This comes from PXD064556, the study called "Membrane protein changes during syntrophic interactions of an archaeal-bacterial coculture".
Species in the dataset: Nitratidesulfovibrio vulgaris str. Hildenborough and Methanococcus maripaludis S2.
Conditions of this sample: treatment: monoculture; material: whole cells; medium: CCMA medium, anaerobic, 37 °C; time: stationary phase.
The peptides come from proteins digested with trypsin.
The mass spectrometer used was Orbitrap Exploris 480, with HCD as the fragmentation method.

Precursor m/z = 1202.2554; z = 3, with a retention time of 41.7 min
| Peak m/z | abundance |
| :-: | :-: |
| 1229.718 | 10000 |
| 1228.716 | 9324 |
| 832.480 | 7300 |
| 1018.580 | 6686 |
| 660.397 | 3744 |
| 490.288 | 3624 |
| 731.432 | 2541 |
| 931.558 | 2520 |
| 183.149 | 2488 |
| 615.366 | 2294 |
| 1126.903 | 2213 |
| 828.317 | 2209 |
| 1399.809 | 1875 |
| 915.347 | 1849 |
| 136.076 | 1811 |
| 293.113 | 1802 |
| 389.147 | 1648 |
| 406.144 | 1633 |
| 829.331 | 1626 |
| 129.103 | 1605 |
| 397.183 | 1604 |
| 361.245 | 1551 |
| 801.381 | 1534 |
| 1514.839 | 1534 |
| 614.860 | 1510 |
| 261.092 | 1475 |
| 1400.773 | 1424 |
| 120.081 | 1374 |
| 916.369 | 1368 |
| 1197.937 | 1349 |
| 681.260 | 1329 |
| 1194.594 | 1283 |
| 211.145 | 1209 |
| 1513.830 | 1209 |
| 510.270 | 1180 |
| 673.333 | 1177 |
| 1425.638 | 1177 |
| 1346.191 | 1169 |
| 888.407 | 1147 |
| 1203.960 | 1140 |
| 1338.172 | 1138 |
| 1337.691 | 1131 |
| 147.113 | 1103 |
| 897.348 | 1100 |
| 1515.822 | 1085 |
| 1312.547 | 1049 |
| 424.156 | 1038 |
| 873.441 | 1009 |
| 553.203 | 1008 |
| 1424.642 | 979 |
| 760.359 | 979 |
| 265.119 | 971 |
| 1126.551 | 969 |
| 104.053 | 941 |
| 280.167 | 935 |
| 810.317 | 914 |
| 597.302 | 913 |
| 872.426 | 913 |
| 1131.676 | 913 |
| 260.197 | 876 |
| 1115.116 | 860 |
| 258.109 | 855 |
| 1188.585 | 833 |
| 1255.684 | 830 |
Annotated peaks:
104.053,immonium M
120.081,immonium F
129.103,y1-H2O
136.076,immonium Y
147.113,y1
183.149,int. PI-CO
211.145,int. PI
258.109,int. EQ
260.197,y2
261.092,int. ME
265.119,a2
293.113,b2
361.245,y3
389.147,int. MEQ
397.183,int. PNGQ
406.144,b3-H2O
424.156,b3
490.288,y4
510.270,int. PNGQI
553.203,b4
614.860,y12(2+)
660.397,y6
673.333,int. PNGQIY
681.260,b5
731.432,y7
810.317,b6-H2O
828.317,b6
832.480,y8
897.348,b7-H2O
915.347,b7
931.558,y9
1018.580,y10
1131.676,y11
1228.716,y12
1229.718,y12+i
1424.642,b12
1425.638,b12+i
1513.830,y15
1514.839,y15+i
Leading candidate: EYMEQFSPNGQIYQAGTFNGNPISVTAGIETLK - very high, 99%
Modified residues: none; Theoretical neutral mass: 3603.7192 Da; Intensity explained: 74%; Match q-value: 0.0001; From protein: Glutamate-1-semialdehyde 2,1-aminomutase (hemL, Q6M0P5); Location: 284-316; Species: Methanococcus maripaludis; Neutral mass: 3603.744 Da; Order taken from the database: E1-Y2, P8-I12, Y13-F18, N19-N21, G28-I29